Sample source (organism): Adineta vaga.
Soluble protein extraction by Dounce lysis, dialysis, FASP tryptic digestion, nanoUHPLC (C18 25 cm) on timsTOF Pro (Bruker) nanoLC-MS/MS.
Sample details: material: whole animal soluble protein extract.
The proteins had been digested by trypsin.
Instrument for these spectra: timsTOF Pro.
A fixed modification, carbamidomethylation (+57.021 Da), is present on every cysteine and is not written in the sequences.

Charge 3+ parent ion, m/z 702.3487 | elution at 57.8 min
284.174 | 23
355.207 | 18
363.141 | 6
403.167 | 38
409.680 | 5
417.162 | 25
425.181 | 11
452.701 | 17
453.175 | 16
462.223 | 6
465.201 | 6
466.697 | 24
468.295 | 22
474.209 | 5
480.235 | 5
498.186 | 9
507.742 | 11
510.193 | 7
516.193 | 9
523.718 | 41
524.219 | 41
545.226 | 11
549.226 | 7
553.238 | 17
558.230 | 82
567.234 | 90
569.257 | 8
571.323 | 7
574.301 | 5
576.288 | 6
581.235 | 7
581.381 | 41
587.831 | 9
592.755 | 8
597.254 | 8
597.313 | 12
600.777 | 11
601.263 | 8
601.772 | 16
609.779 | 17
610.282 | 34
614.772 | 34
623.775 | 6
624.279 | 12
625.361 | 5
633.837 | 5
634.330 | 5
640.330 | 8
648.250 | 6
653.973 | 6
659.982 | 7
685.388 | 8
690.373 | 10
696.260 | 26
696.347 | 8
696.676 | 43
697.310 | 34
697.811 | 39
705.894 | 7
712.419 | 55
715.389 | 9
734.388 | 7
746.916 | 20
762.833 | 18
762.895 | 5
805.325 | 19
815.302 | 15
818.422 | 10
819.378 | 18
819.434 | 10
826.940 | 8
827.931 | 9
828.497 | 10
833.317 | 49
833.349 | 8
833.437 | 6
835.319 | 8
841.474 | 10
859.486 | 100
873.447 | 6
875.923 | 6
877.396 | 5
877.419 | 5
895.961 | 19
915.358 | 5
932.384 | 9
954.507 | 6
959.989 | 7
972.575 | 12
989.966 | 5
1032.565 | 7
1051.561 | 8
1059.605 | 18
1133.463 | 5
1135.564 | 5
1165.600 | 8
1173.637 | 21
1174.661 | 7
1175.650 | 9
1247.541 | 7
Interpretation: ADEHQDHVNSIFMLLAHK
How sure: 50%
Other possibilities: ADEHQDHVNSIFMLIAHK, 50%
These differ only by I and L, which have the same mass.
Ions assigned (top candidate): y2+ (284.174) | y3+ (355.207) | b7++ (417.162) | a4+ (425.181) | b4+ (453.175) | b8++ (466.697) | y4+ (468.295) | int(DEHQ) (510.193) | b9++ (523.718) | b9++ 13C (524.219) | a5+ (553.238) | b10-H2O++ (558.230) | b10++ (567.234) | b5+ (581.235) | y5+ (581.381) | y15+++ (597.313) | b11-H2O++ (614.772) | b11++ (623.775) | y16+++ (640.330) | b6+ (696.260) | prec-H2O+++ (696.347) | prec-NH3+++ (696.676) | b12++ (697.310) | b12++ 13C (697.811) | y6+ (712.419) | b13++ (762.833) | y13++ (762.895) | a7+ (805.325) | b7-H2O+ (815.302) | y14-NH3++ (818.422) | b14++ (819.378) | y14++ (826.940) | b7+ (833.317) | y7+ (859.486) | b15++ (875.923) | b8-NH3+ (915.358) | b8+ (932.384) | y16++ (959.989) | y8+ (972.575) | y9+ (1059.605) | b10+ (1133.463) | y10+ (1173.637)